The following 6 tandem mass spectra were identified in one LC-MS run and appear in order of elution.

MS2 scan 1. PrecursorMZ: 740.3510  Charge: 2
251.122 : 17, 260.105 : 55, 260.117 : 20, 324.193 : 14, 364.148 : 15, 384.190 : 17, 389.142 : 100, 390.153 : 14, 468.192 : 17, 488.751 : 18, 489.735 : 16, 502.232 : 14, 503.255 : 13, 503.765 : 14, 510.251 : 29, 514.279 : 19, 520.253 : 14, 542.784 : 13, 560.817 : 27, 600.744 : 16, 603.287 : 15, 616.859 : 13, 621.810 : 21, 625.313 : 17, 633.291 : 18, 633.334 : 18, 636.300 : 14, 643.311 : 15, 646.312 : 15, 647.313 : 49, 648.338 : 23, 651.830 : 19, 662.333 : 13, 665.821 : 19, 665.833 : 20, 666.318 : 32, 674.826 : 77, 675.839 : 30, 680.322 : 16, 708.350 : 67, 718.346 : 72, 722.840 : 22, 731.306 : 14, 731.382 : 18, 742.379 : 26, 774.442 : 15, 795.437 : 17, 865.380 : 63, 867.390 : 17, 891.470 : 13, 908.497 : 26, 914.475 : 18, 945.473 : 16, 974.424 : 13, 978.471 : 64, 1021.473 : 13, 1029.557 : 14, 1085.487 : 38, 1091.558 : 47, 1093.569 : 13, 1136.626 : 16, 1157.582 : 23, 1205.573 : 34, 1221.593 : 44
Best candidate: MQELLM[Oxidation]AHDFTK
Reliability: very high
Organism: Homo sapiens
Ion assignments: 389.142 b3, 674.826 y11²⁺, 718.346 y6, 708.350 precursor-CH4SO²⁺, 978.471 y8, 865.380 y7, 260.105 b2, 647.313 y5, 1091.558 y9, 1085.487 b9, 666.318 y11-NH3²⁺, 510.251 y4, 665.821 y11-H2O²⁺, 489.735 y8²⁺, 364.148 internal DFT, 502.232 b4, 1021.473 b9-CH4SO

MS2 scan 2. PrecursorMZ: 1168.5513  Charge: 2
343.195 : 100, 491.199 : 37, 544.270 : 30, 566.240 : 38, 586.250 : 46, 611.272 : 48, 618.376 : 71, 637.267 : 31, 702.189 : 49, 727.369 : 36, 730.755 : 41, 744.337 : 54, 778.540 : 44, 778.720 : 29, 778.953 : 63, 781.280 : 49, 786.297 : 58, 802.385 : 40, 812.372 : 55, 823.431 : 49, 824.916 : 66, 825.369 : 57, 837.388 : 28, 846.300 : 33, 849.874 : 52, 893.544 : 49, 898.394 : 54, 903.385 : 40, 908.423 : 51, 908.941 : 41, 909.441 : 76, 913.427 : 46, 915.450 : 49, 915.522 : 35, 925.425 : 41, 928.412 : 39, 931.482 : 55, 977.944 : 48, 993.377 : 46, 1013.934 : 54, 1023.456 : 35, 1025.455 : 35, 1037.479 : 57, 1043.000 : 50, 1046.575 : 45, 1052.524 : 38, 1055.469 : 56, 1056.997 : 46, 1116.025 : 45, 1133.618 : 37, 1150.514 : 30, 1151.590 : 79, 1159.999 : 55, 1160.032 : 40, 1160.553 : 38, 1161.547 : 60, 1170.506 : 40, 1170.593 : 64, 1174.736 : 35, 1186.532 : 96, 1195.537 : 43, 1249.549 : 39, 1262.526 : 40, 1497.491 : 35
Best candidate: ILHQTQDSQVYWTVAC[Carbamidomethyl]GSSR
Reliability: high
Organism: Homo sapiens
Ion assignments: 1186.532 y10, 1055.469 y18²⁺, 977.944 y17-H2O²⁺, 1160.032 precursor-NH3²⁺, 566.240 y5, 1023.456 y9, 637.267 y6, 837.388 y8

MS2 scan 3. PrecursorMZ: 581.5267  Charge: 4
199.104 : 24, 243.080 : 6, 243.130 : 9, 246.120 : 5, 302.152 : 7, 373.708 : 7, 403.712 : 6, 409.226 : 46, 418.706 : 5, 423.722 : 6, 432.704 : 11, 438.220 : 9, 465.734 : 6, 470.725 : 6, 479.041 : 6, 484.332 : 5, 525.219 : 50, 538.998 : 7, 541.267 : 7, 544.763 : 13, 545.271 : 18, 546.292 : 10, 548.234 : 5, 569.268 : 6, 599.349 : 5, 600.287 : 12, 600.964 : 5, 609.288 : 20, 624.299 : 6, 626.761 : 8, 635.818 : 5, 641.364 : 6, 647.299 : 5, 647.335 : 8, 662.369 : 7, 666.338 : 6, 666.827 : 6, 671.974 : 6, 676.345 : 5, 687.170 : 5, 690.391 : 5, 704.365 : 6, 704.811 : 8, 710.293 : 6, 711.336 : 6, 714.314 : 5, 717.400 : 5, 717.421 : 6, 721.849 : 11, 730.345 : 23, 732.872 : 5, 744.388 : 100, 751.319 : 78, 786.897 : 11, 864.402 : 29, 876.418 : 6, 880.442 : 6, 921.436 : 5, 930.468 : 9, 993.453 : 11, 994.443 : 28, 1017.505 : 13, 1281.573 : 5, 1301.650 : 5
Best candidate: HQVC[Carbamidomethyl]PELELEASWPTHPHR
Reliability: very high
Organism: Homo sapiens
Ion assignments: 744.388 y6, 751.319 b6, 525.219 b4, 409.226 y3, 864.402 b7, 730.345 y12²⁺, 609.288 y10²⁺, 544.763 y9²⁺, 1017.505 y8, 600.287 y10-H2O²⁺, 432.704 b7²⁺, 993.453 b8, 786.897 y13²⁺, 721.849 y12-NH3²⁺, 546.292 y4, 930.468 y7, 647.335 y5, 465.734 y7²⁺

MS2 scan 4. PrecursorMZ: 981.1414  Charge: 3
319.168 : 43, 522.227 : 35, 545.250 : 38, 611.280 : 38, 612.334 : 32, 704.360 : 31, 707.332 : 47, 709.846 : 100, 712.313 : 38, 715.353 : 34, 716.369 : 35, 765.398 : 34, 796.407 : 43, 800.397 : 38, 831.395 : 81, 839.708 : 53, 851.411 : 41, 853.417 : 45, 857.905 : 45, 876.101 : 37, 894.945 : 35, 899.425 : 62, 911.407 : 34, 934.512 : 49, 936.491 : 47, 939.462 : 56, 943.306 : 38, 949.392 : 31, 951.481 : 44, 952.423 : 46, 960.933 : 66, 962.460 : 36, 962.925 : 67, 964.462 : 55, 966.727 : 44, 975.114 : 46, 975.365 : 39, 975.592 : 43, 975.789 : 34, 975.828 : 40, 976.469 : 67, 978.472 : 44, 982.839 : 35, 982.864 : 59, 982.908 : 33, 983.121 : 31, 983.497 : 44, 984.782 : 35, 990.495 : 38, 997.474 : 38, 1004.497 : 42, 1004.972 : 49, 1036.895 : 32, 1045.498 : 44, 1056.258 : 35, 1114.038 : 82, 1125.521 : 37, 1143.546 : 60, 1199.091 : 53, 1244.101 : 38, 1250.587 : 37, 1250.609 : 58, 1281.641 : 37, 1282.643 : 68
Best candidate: DSIQTLGHVDSSGQVHC[Carbamidomethyl]VSPLLYESGR
Reliability: high
Organism: Homo sapiens
Ion assignments: 1114.038 y20²⁺, 831.395 b16²⁺, 960.933 b18²⁺, 1199.091 y22²⁺, 934.512 y8, 707.332 y6-NH3, 952.423 b18-NH3²⁺, 975.114 precursor-H2O³⁺, 951.481 b9, 1045.498 y19²⁺, 319.168 y3, 1004.497 y9-NH3, 851.411 y15²⁺, 611.280 y5, 545.250 b5, 894.945 y16²⁺, 715.353 b7, 911.407 b17²⁺

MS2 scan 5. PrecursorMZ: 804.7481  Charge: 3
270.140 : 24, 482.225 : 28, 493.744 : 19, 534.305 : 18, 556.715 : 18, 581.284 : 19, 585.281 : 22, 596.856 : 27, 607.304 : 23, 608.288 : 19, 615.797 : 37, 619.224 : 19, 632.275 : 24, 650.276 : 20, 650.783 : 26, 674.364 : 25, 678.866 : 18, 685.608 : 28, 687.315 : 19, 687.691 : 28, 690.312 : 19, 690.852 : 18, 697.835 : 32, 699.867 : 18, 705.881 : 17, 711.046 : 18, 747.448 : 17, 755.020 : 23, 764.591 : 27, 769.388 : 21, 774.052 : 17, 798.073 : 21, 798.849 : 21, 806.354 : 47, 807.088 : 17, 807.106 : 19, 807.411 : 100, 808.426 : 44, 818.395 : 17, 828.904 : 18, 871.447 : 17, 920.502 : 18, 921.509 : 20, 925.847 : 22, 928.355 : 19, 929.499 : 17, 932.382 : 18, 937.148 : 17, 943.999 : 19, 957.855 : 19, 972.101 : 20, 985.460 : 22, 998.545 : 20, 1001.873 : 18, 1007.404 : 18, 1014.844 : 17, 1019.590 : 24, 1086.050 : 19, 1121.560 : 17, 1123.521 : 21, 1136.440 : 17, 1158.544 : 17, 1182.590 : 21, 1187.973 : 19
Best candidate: LKGEENTVMIDYVLPDFSTIK
Reliability: high
Organism: Homo sapiens
Ion assignments: 807.411 y7, 615.797 b11²⁺, 1019.590 y9, 270.140 b5-H2O²⁺, 607.304 b11-NH3²⁺, 985.460 b9-NH3, 921.509 y8 M+1, 1086.050 y19²⁺, 920.502 y8, 705.881 y12²⁺, 871.447 b8

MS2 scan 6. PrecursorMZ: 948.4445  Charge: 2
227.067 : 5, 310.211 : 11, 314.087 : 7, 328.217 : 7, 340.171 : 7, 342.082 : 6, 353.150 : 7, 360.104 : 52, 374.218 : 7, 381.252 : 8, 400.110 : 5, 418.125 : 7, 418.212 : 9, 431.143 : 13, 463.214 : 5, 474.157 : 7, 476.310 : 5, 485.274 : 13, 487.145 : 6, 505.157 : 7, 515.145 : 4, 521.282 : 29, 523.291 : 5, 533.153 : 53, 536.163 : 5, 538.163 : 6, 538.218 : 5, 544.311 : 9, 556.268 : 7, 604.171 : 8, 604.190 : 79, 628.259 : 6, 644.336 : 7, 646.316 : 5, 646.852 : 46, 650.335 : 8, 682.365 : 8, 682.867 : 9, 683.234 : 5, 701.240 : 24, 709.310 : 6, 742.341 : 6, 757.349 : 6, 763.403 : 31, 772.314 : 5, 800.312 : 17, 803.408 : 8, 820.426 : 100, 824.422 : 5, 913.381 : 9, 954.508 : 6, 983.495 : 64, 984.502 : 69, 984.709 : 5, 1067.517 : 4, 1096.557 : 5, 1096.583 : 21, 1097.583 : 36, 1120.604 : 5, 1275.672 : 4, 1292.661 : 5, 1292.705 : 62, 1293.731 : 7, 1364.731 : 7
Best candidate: [Acetyl]-MEDDAPVIYGLEFQAR
Reliability: very high
Organism: Homo sapiens
Ion assignments: 820.426 y7, 604.190 b5, 984.502 y8 M+1, 983.495 y8, 1292.705 y11, 533.153 b4, 360.104 internal EDD, 646.852 y11²⁺, 763.403 y6, 521.282 y4, 701.240 b6, 1096.583 y9, 800.312 b7, 431.143 internal EDDA, 310.211 internal PVI, 682.867 y12²⁺ M+1, 913.381 b8, 803.408 y7-NH3, 381.252 internal APVI, 650.335 y5, 682.365 y12²⁺, 374.218 y3, 418.125 b3, 505.157 a4, 463.214 internal YGLE, 683.234 b6-H2O, 772.314 a7, 400.110 b3-H2O, 515.145 b4-H2O, 1275.672 y11-NH3

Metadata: Taxon: Homo sapiens. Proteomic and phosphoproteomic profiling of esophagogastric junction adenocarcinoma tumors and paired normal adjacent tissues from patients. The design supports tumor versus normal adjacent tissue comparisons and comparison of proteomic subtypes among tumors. Experimental condition: material: esophagogastric junction tissue. The digest was prepared with trypsin. The peptides were measured on autoflex.